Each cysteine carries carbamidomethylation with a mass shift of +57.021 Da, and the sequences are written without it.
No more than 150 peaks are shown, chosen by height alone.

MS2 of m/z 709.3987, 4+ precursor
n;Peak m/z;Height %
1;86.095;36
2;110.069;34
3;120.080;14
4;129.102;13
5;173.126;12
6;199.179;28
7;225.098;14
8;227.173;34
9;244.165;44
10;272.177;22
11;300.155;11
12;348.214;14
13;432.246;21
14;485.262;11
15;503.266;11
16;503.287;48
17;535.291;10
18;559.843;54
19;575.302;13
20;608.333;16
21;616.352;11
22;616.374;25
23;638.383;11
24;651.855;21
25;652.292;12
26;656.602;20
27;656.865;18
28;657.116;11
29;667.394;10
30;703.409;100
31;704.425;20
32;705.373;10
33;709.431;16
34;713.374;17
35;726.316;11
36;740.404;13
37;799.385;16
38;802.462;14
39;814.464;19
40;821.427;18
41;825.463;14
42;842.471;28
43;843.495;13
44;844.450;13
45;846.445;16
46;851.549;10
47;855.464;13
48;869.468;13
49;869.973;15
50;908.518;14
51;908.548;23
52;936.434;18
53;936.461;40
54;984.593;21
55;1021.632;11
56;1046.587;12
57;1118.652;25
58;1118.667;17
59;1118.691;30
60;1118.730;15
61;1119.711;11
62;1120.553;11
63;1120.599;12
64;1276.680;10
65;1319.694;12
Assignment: ILLSQTTGVAIPLHASSLDDVSLASTPK, 90%
Modifications: none; Molecular formula: C125H212N32O42; Calculated monoisotopic mass: 2833.5437 Da; Error: +7.8 ppm; Backbone bonds with an ion: 11 of 27; Protein's organism: Homo sapiens; Neutral mass: 2833.566 Da
Annotated peaks:
m/z 703.409: y7
m/z 503.287: y5
m/z 244.165: y2
m/z 86.095: imm(L/I)
m/z 227.173: b2
m/z 110.069: imm(H)
m/z 199.179: a2
m/z 616.374: y6
m/z 984.593: b10
m/z 432.246: y4
m/z 814.464: b8
m/z 869.973: y17²⁺+i
m/z 802.462: y8
m/z 129.102: y1-H2O
m/z 740.404: b7-NH3
m/z 869.468: y17²⁺
m/z 1319.694: y13
m/z 638.383: b6-H2O

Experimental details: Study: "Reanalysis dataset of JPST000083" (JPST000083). The sample originates from Homo sapiens. Recorded for this sample: strain: 414C2 induced pluripotent stem cell line; material: cells. Proteins were cut into peptides with trypsin. The instrument was TripleTOF 5600.